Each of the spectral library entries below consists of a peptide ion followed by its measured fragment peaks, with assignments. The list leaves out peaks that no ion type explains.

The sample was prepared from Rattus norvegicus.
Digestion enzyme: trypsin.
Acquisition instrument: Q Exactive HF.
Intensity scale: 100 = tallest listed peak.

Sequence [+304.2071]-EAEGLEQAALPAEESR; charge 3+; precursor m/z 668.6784
141.102 <2>(int. PA-CO) 143.118 <3>(int. GL-CO)
158.092 <2>(y_1-NH3+) 169.097 <3>(int. PA)
171.113 <2>(int. GL) 175.119 <6>(y_1+)
200.103 <4>(int. QA) 240.098 <12>(int. EQ-H2O)
243.134 <3>(int. LE) 245.124 <1>(y_2-NH3+)
258.108 <7>(int. EQ) 262.151 <10>(y_2+)
271.139 <3>(int. QAA) 298.140 <4>(int. PAE)
300.156 <2>(int. EGL) 311.135 <3>(int. EQA-H2O)
329.146 <1>(int. EQA) 391.194 <4>(y_3+)
427.182 <3>(int. PAEE) 434.257 <6>(b_1+)
487.284 <1>(b_2-H2O+) 505.294 <8>(b_2+)
520.236 <4>(y_4+) 591.273 <8>(y_5+)
606.342 <1>(a_3+) 634.337 <20>(b_3+)
670.316 <2>(y_6-H2O+) 671.299 <6>(y_6-NH3+)
673.348 <3>(b_4-H2O+) 688.326 <100>(y_6+)
691.358 <79>(b_4+) 776.447 <9>(a_5+)
784.385 <2>(y_7-NH3+) 786.432 <4>(b_5-H2O+)
801.410 <23>(y_7+) 804.442 <66>(b_5+)
872.447 <36>(y_8+) 905.490 <3>(a_6+)
915.474 <1>(b_6-H2O+) 933.485 <41>(b_6+)
943.484 <23>(y_9+) 1053.529 <1>(y_10-H2O+)
1054.516 <5>(y_10-NH3+) 1061.543 <4>(b_7+)
1071.544 <8>(y_10+) 1114.571 <2>(b_8-H2O+)
1132.581 <19>(b_8+) 1200.585 <3>(y_11+)
1203.618 <3>(b_9+)
Probability: 0.99

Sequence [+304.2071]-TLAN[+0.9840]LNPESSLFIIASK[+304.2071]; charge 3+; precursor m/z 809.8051
120.081 <10>(immonium F) 199.108 <4>(int. PE-CO)
212.103 <3>(int. NP) 227.103 <14>(int. PE)
233.165 <3>(int. LF-CO) 261.160 <3>(int. LF)
296.124 <7>(int. PES-H2O) 305.215 <3>(whole tag)
314.135 <6>(int. PES) 341.145 <4>(int. NPE)
406.262 <2>(b_1+) 451.320 <25>(y_1+)
519.345 <5>(b_2+) 538.352 <31>(y_2+)
590.383 <13>(b_3+) 609.389 <33>(y_3+)
705.412 <13>(b_4+) 722.474 <28>(y_4+)
790.501 <2>(a_5+) 818.495 <35>(b_5+)
835.559 <11>(y_5+) 904.543 <4>(a_6+)
914.527 <2>(b_6-H2O+) 915.513 <3>(b_6-NH3+)
932.537 <100>(b_6+) 982.626 <9>(y_6+)
1029.590 <4>(b_7+) 1130.636 <2>(a_8+)
1141.607 <6>(b_8-NH3+) 1158.634 <18>(b_8+)
1227.652 <4>(b_9-H2O+) 1245.666 <5>(b_9+)
1314.687 <15>(b_10-H2O+) 1332.697 <3>(b_10+)
1427.771 <7>(b_11-H2O+) 1445.783 <3>(b_11+)
1592.848 <2>(b_12+)
Probability: 0.99

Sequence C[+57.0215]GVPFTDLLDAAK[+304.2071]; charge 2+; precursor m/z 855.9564
120.081 <10>(immonium F) 190.064 <6>(a_2+)
217.133 <30>(int. PF-CO) 218.059 <48>(b_2+)
245.128 <24>(int. PF) 249.123 <2>(int. FT)
289.133 <19>(a_3+) 305.214 <7>(whole tag)
317.127 <44>(b_3+) 328.165 <8>(int. PFT-H2O)
330.165 <6>(int. TDL) 346.176 <17>(int. PFT)
364.150 <5>(int. FTD) 414.180 <2>(b_4+)
451.320 <57>(y_1+) 461.203 <56>(int. PFTD)
522.357 <55>(y_2+) 574.287 <27>(int. PFTDL)
593.394 <67>(y_3+) 687.372 <9>(int. PFTDLL)
690.411 <3>(y_4-H2O+) 708.421 <100>(y_4+)
821.505 <70>(y_5+) 934.589 <27>(y_6+)
1049.616 <27>(y_7+) 1132.653 <3>(y_8-H2O+)
1150.664 <29>(y_8+) 1297.733 <9>(y_9+)
1376.775 <11>(y_10-H2O+) 1394.785 <40>(y_10+)
Probability: 0.99

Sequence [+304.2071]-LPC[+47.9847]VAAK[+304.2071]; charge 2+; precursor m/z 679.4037
305.215 <18>(whole tag) 390.304 <29>(a_1+)
418.299 <100>(b_1+) 451.320 <33>(y_1+)
515.351 <3>(b_2+) 522.357 <24>(y_2+)
575.383 <1>(y_3-H2O+) 593.394 <59>(y_3+)
692.463 <27>(y_4+) 843.456 <2>(y_5+)
940.509 <3>(y_6+)
Probability: 0.90